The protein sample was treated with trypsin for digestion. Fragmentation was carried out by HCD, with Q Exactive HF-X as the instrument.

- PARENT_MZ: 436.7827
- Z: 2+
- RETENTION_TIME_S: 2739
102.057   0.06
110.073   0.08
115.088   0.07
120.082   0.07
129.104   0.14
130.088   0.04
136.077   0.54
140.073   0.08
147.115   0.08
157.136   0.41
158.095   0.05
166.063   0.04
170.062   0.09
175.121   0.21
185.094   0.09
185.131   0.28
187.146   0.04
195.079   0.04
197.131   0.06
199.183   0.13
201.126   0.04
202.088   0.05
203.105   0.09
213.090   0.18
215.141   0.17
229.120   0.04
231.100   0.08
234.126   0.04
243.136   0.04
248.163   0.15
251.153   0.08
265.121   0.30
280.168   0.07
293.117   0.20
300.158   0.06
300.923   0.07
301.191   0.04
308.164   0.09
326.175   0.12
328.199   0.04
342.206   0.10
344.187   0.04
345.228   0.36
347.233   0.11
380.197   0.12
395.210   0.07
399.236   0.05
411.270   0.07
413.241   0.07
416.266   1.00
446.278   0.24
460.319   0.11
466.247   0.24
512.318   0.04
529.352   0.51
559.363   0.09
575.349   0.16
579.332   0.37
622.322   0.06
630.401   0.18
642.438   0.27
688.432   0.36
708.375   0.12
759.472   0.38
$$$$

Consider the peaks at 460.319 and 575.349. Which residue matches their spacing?
Spacing 115.030 -> aspartate (D), residue mass 115.027.

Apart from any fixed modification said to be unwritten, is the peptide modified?
No, there is none to report.

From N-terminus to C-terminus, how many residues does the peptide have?
It has 8 residues.

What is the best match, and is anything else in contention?
IAIDIVTK
Posterior probability: 99%

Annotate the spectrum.
129.104 → y1-H2O
130.088 → y1-NH3
147.115 → y1
157.136 → a2
185.131 → b2
248.163 → y2
300.158 → internal AID
342.206 → internal IDI
347.233 → y3
413.241 → b4
460.319 → y4
575.349 → y5
688.432 → y6
759.472 → y7